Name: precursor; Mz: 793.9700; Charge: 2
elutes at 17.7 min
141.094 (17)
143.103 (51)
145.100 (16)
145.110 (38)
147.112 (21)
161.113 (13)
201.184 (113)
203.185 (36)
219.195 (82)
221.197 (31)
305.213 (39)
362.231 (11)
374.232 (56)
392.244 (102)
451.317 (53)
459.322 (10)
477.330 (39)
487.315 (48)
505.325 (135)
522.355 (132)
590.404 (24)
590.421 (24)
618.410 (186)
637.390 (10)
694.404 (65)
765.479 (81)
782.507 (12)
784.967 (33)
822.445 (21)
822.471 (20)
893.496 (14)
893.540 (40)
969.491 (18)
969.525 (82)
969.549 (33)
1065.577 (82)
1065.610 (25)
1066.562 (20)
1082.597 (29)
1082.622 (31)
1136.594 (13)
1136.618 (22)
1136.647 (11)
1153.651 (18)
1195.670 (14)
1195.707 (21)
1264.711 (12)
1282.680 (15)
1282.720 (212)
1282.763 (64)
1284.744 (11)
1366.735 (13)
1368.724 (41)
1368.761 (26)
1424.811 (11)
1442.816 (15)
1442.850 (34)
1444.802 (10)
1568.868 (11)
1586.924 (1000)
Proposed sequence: (itraq8)-SLIFQGDAK(itraq8) - 99%
PTMs: an iTRAQ 8-plex tag on the N-terminus and an iTRAQ 8-plex tag on K9
Backbone bonds with an ion: 8 of 8
Protein: Agglutinin (Ahy_B09g099017, A0A444XSM6)
Neutral mass: 1585.925 Da
Order not fixed by the main ion series: none
What each peak is: 305.213: intact tag | 392.244: b1 | 451.317: y1 | 477.330: a2 | 487.315: b2-H2O | 505.325: b2 | 522.355: y2 | 590.421: a3 | 618.410: b3 | 637.390: y3 | 694.404: y4 | 765.479: b4 | 784.967: precursor-H2O 2+ | 822.471: y5 | 893.540: b5 | 969.525: y6 | 1065.577: b7 | 1082.622: y7 | 1136.618: b8 | 1195.707: y8 | 1586.924: precursor

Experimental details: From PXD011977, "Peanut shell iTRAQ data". Species of origin: Arachis hypogaea. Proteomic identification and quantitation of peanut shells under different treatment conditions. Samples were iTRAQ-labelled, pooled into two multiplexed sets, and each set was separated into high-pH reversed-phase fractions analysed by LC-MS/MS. The sample: run type: fraction series; material: shell; extract: high-pH reversed-phase peptide fraction; itraq channels: mixed treatment conditions. Protease: trypsin. The experiment used TripleTOF 5600 as its mass spectrometer.